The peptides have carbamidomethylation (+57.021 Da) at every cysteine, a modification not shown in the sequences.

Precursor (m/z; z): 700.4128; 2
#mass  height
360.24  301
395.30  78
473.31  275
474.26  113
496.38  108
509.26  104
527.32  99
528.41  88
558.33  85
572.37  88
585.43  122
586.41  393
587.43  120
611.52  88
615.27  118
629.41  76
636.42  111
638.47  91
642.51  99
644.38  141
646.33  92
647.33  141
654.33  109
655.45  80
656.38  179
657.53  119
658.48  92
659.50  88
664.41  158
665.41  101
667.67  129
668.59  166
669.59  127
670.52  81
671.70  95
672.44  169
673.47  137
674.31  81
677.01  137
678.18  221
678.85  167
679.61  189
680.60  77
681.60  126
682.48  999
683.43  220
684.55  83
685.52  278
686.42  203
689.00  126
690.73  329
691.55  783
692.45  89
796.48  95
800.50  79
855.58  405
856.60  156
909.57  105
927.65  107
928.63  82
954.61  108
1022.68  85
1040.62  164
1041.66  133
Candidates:
* VASTSVGLVILGQR (prob. 0.90)
Modifications: none
Theoretical neutral mass: 1398.8195 Da
Bonds covered: 7 of 13
Measured neutral mass: 1398.811 Da
Termini: one end was not made by the enzyme
Residues whose order the peaks leave open: V1-T4, G7-L8, G12-R14
Annotated peaks: 360.24 y3, 473.31 y4, 586.41 y5, 685.52 y6, 855.58 y8, 954.61 y9, 1041.66 y10, 927.65 b10, 1040.62 b11, 527.32 b6-H2O, 796.48 b9-H2O, 909.57 b10-H2O, 1022.68 b11-H2O, 691.55 p-H2O++, 474.26 y4 iso1, 587.43 y5 iso1, 856.60 y8 iso1

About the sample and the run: Conditions of this sample: run type: standard; material: synthetic tryptic peptide pool. Instrument: Orbitrap Fusion ETD, CID. Low-resolution MS/MS; allow 0.5 m/z on fragment masses. The sample consists of synthetic peptides.